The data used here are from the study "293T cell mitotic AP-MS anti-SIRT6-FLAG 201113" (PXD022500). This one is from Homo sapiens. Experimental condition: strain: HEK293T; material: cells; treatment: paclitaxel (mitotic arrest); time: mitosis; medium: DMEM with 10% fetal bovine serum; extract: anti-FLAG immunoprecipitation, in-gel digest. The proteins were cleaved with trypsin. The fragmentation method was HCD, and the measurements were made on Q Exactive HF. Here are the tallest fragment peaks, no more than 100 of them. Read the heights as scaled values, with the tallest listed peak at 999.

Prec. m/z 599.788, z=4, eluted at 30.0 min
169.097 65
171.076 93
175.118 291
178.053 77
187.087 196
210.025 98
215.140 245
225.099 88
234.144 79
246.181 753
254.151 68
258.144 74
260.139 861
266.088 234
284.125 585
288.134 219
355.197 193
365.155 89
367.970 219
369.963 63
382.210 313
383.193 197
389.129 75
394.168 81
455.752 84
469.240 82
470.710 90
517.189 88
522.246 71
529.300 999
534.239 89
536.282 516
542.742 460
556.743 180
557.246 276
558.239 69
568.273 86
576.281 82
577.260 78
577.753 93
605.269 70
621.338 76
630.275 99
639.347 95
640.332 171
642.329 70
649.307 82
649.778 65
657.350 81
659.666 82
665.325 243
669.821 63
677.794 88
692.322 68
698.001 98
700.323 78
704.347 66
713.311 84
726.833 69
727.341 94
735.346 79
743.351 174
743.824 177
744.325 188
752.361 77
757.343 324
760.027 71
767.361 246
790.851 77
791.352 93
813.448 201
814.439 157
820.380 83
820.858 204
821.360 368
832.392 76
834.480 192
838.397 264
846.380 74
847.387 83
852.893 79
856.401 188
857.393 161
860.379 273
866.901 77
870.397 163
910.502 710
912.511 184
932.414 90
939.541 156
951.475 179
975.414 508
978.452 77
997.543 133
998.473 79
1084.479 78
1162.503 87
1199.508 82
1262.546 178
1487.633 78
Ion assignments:
  246.181 y2 +VK
  529.300 y5 +PAD
  657.350 y6 +Q
  813.448 y8 +GV
  910.502 y9 +P
  455.752 y9 2+
  997.543 y10 +S
  665.325 y18 3+
  288.134 b2 +TW
  1262.546 b10
  743.824 b12 2+ +HS
  820.858 b14 2+ +PG
  870.397 b15 2+ +V
  639.347 y6-H2O
  640.332 y6-NH3
  727.341 b5-H2O
  558.239 b9-H2O 2+
  260.139 a2
  254.151 internal-PGV
  284.125 internal-PAD
  382.210 internal-PGVQ
  383.193 internal-PADV
  744.325 b12 2+ iso1
  821.360 b14 2+ iso1
Possible peptides:
- TWDWRETGTEHSPGVQPADVK (confidence 99%)
PTMs: none
Chemical formula: C105H154N30O35
Cleavages seen: 10 of 20
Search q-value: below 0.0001
Species: Homo sapiens
Order not shown by the fragments: T1-W2, W4-E10, P17-D19, V20-K21